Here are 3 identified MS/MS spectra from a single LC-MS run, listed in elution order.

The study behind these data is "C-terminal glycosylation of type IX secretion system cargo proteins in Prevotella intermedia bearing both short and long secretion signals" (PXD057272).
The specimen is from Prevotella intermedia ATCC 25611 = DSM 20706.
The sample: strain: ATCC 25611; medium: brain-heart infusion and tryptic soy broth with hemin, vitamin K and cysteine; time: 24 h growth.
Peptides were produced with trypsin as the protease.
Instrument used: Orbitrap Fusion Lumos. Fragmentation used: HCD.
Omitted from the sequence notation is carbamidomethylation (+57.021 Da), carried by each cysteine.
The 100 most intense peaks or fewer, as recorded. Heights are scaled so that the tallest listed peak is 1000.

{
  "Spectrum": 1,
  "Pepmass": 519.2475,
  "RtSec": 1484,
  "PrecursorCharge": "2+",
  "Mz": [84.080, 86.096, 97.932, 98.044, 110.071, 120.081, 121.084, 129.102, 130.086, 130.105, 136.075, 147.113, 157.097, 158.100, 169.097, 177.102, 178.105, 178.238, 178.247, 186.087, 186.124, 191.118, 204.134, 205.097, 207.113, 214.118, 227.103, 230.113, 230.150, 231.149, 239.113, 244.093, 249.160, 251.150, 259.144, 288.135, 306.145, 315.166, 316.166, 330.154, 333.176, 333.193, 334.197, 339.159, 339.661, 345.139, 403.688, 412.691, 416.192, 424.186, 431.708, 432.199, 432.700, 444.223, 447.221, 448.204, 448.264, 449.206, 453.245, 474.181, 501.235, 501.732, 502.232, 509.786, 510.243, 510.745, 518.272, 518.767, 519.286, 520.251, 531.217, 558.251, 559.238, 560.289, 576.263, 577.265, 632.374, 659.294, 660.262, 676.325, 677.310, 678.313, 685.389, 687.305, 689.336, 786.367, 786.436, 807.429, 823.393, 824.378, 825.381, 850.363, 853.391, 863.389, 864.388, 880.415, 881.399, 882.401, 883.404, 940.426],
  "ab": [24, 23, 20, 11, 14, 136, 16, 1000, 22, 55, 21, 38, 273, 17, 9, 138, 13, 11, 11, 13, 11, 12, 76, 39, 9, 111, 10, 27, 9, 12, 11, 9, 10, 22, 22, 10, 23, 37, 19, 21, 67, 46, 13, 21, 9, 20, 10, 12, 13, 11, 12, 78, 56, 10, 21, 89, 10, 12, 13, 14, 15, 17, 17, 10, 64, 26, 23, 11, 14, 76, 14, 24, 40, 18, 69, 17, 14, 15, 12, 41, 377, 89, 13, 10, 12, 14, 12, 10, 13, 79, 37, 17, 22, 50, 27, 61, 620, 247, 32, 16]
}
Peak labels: y1 +K at 147.113, y2 +G at 204.134, y3 +E at 333.176, y4 +N[Deamidated] at 448.204, y5 +Q at 576.263, y6 +T at 677.310, y6++ at 339.159, y7 +F at 824.378, y7++ at 412.691, y8 +G at 881.399, b2 +GV at 157.097, b3 +G at 214.118, y1-NH3 at 130.086, y3-H2O at 315.166, y5-H2O at 558.251, y5-NH3 at 559.238, y6-H2O at 659.294, y6-H2O++ at 330.154, y7-H2O++ at 403.688, y8-H2O at 863.389, y8-H2O++ at 432.199, b5-H2O at 444.223, b7-H2O at 687.305, a2 at 129.102, a3 at 186.124, precursor-H2O++ at 510.243, int(GF-CO) at 177.102, int(GF) at 205.097, int(TQ) at 230.113, int(QN[Deamidated]) at 244.093, int(GFT-H2O) at 288.135, int(GFT) at 306.145, int(TQN[Deamidated]) at 345.139, int(TQN[Deamidated]E) at 474.181, K-NH3 immonium at 84.080, F immonium at 120.081, F immonium 13C at 121.084, a2 13C at 130.105, b2 13C at 158.100, int(GF-CO) 13C at 178.105, y6++ 13C at 339.661, y8-H2O++ 13C at 432.700, y4 13C at 449.206, precursor-H2O++ 13C at 510.745, y5 13C at 577.265, y6 13C at 678.313, y7 13C at 825.381, y8-H2O 13C at 864.388, y8 13C at 882.401, y8 13C2 at 883.404
Suggested sequence: GVGFTQN[Deamidated]EGK
Assignment confidence: very likely
Bonds covered: 8 of 9
Precursor neutral mass: 1036.480 Da

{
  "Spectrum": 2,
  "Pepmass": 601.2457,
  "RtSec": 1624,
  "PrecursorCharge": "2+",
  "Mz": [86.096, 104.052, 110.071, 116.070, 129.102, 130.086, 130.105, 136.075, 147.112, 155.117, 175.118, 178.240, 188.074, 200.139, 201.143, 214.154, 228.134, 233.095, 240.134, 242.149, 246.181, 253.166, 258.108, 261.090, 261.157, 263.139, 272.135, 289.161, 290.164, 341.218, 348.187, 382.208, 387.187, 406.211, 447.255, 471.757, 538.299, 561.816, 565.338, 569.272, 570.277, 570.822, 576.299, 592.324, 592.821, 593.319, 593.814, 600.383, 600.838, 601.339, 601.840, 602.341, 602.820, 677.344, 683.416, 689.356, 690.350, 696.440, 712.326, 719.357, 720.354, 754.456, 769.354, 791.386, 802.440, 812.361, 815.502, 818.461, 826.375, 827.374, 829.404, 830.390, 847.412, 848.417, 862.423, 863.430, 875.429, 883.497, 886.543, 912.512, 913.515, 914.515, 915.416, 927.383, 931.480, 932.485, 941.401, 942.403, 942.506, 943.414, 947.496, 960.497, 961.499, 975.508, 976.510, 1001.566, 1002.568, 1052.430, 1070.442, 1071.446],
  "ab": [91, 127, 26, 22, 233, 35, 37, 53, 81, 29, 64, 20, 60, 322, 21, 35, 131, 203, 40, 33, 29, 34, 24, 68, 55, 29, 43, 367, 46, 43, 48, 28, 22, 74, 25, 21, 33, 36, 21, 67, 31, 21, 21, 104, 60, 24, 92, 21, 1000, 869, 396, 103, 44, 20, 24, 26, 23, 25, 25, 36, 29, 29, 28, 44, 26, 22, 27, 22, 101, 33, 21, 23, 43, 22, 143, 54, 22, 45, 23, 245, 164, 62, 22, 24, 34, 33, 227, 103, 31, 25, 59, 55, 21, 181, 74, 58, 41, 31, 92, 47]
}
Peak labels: y1 +K at 147.112, y2 +V at 246.181, y3 +C at 406.211, y4 +Y at 569.272, y5 +E[Methyl] at 712.326, y6 +G at 769.354, y7 +G at 826.375, y8 +D at 941.401, y9 +E at 1070.442, b2 +ME at 261.090, y1-H2O at 129.102, y1-NH3 at 130.086, y9-H2O at 1052.430, a2 at 233.095, int(GGE[Methyl]) at 258.108, M immonium at 104.052, Y immonium at 136.075, y1-H2O 13C at 130.105, y4 13C at 570.277, y7 13C at 827.374, y8 13C at 942.403, y8 13C2 at 943.414, y9 13C at 1071.446
Suggested sequence: MEDGGE[Methyl]YCVK
Assignment confidence: very likely
Bonds covered: 9 of 9
Precursor neutral mass: 1200.477 Da

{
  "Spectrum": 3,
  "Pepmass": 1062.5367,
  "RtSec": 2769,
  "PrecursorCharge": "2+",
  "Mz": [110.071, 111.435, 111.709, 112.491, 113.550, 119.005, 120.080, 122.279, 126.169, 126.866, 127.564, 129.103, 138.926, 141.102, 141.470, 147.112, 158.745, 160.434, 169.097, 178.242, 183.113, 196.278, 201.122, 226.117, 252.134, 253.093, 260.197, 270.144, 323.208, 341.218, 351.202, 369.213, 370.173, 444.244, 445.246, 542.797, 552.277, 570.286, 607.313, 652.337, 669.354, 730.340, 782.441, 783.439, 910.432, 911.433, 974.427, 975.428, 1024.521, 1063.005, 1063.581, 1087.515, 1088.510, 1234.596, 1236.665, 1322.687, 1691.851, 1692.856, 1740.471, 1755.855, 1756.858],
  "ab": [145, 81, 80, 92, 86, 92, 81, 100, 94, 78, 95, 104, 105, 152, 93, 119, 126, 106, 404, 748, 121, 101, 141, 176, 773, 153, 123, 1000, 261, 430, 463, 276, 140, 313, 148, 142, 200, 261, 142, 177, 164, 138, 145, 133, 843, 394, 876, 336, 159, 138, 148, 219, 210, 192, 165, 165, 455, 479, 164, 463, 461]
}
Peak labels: y1 +K at 147.112, y6 at 730.340, y8 +PM[Oxidation] at 974.427, y9 +L at 1087.515, y16 at 1755.855, b2 +PA at 169.097, b3 +T at 270.144, b4 +V at 369.213, y1-H2O at 129.103, y8-CH4SO at 910.432, y16-CH4SO at 1691.851, b3-H2O at 252.134, b4-H2O at 351.202, a2 at 141.102, a4 at 341.218, int(PANS) at 370.173, int(PANSSI) at 570.286, F immonium at 120.080, y8-CH4SO 13C at 911.433, y8 13C at 975.428, y9 13C at 1088.510, y16-CH4SO 13C at 1692.856, y16 13C at 1756.858
Suggested sequence: PATVPANSSIVLPM[Oxidation]SFYADK
Assignment confidence: very likely
Could also be: PATVPANSSIVLP[Oxidation]MSFYADK (long shot)
Positional isomers that this scan does not fully resolve.
Bonds covered: 7 of 19
Precursor neutral mass: 2123.059 Da